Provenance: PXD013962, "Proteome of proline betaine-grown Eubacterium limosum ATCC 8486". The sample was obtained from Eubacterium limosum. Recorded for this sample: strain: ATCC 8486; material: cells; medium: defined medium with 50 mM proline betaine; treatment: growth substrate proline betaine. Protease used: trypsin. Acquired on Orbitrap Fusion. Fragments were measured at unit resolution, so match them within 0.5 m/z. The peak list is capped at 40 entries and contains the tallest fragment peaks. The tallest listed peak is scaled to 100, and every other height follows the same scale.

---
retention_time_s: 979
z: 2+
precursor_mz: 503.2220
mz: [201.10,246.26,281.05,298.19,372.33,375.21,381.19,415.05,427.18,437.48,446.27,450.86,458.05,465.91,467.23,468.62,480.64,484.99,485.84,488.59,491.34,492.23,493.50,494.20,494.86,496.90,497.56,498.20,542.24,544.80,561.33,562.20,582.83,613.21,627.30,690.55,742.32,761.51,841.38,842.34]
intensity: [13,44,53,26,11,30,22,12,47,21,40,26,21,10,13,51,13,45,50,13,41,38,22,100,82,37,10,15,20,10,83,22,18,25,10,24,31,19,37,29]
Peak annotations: 246.26 = y2 | 298.19 = b3-H2O | 375.21 = y3 | 381.19 = y7^2 | 427.18 = b4-H2O | 446.27 = y4 | 494.20 = parent-H2O^2 | 542.24 = b5-H2O | 561.33 = y5 | 562.20 = y5 13C | 613.21 = b6-H2O | 742.32 = b7-H2O | 761.51 = y7 | 841.38 = b8-H2O
ID: EDAEDAEVK, 99%
Modified residues: none
Theoretical neutral mass: 1004.4298 Da
Matched intensity: 44%
Backbone bonds with an ion: 5 of 8
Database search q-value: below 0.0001
Protein match: Phasin family protein (B2M23_01605, A0AAC9QRB7)
Residues: 104-112
Organism: Eubacterium limosum